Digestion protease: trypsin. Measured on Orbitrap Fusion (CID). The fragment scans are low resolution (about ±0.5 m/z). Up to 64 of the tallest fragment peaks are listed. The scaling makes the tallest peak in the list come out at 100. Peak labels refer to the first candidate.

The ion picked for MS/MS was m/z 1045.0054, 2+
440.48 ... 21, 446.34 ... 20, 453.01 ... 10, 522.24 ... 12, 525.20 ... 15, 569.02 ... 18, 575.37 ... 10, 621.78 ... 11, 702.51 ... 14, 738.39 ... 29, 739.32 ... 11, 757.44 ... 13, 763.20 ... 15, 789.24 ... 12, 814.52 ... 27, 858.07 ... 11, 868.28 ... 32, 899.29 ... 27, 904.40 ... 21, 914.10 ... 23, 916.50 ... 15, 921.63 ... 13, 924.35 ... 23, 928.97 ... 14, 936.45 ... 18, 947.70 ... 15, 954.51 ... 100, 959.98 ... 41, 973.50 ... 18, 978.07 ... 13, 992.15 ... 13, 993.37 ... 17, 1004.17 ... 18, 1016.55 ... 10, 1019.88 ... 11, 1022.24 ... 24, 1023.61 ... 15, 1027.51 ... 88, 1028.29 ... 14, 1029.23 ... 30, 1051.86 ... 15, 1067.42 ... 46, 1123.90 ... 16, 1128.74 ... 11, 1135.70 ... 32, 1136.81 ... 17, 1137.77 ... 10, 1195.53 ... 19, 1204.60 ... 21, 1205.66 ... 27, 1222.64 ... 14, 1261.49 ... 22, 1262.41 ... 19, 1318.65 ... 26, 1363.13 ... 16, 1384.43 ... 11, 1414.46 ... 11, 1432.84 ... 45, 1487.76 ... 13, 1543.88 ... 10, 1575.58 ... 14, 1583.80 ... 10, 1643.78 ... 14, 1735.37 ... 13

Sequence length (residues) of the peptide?
Peptide length = 20 residues.

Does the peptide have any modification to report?
Affirmative: carbamidomethylation on C5.

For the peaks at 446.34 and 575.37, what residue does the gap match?
Observed difference: 129.03. Matching residue: glutamate (E). Residue mass: 129.04.

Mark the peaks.
m/z 446.34: y4
m/z 575.37: y5 +E
m/z 738.39: y6 +Y
m/z 954.51: y8 +SE
m/z 1067.42: y9 +I
m/z 1204.60: y10 +H
m/z 1261.49: y11 +G
m/z 1318.65: y12 +G
m/z 1432.84: y13 +N
m/z 868.28: y16 2+ +C[Carbamidomethyl]AA
m/z 959.98: y18 2+ +AL
m/z 1016.55: y19 2+ +I
m/z 1135.70: b12
m/z 1222.64: b13 +S
m/z 1643.78: b16 +EYE
m/z 936.45: y8-H2O
m/z 1205.66: b13-NH3
m/z 739.32: y6 isotope
m/z 1136.81: b12 isotope
m/z 1262.41: y11 isotope

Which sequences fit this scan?
#1 GIALC[Carbamidomethyl]AANGGHISEYEGVDR	99%

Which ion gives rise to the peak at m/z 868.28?
At m/z 868.28: y16 2+, corresponding to the last 16 residues (CAANGGHISEYEGVDR), charge 2+.

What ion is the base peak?
Peak at m/z 954.51, assigned y8: the last 8 residues (SEYEGVDR), charge 1+.

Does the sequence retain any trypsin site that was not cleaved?
Count: 0.

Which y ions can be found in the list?
y4, y5, y6, y8, y9, y10, y11, y12, y13, y16, y18 and y19.